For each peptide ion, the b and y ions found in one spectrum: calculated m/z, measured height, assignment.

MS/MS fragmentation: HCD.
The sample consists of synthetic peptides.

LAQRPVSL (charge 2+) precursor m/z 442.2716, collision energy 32
(132.102,2600) <y1>
(185.128,2200) <b2>
(219.134,2800) <y2>
(235.148,200) <b4++>
(283.674,600) <b5++>
(313.187,100) <b3>
(333.208,200) <b6++>
(376.724,100) <b7++>
(385.730,200) <y7++>
(415.255,700) <y4>
(469.288,1400) <b4>
(566.341,300) <b5>
(571.356,1899) <y5>
(665.409,2400) <b6>
(699.415,9702) <y6>
(752.441,1899) <b7>
(770.452,10000) <y7>

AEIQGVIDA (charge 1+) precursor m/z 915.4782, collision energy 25
(201.087,1000) <b2>
(314.171,1400) <b3>
(318.166,400) <y3>
(442.230,1400) <b4>
(474.256,500) <y5>
(499.251,2500) <b5>
(598.320,10000) <b6>
(602.314,1600) <y6>
(711.404,3799) <b7>
(715.398,800) <y7>
(826.430,1200) <b8>

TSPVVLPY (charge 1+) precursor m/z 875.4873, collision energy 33
(182.081,500) <y1>
(189.087,400) <b2>
(279.134,10000) <y2>
(286.140,800) <b3>
(385.208,6499) <b4>
(392.218,3401) <y3>
(484.277,8301) <b5>
(597.361,2700) <b6>
(687.408,400) <y6>

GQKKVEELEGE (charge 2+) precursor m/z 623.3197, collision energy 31
(148.060,5801) <y1>
(186.087,5498) <b2>
(205.082,10000) <y2>
(334.124,3799) <y3>
(447.209,2500) <y4>
(456.761,3899) <b8++>
(521.282,5898) <b9++>
(541.346,2900) <b5>
(549.793,5400) <b10++>
(670.388,3701) <b6>
(799.431,3999) <b7>
(912.515,6201) <b8>
(932.457,2200) <y8>
(1041.557,3899) <b9>
(1060.552,5098) <y9>
(1098.579,2500) <b10>

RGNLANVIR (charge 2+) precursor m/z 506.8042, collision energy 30
(175.119,10000) <y1>
(256.651,400) <b5++>
(288.203,500) <y2>
(313.672,1100) <b6++>
(328.173,200) <b3>
(363.206,1200) <b7++>
(387.271,300) <y3>
(441.257,700) <b4>
(501.314,500) <y4>
(512.294,1000) <b5>
(572.352,700) <y5>
(626.337,2900) <b6>
(685.436,500) <y6>
(725.405,3601) <b7>
(799.478,500) <y7>
(838.489,3999) <b8>
(856.500,2300) <y8>

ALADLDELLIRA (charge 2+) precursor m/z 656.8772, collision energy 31
(185.128,6201) <b2>
(246.156,1700) <y2>
(256.166,1100) <b3>
(359.240,1600) <y3>
(371.193,2100) <b4>
(472.324,2300) <y4>
(484.277,300) <b5>
(585.408,2300) <y5>
(599.304,200) <b6>
(714.451,3501) <y6>
(728.346,300) <b7>
(829.478,7300) <y7>
(841.430,200) <b8>
(942.562,4299) <y8>
(1057.589,6401) <y9>
(1128.626,10000) <y10>
(1241.710,100) <y11>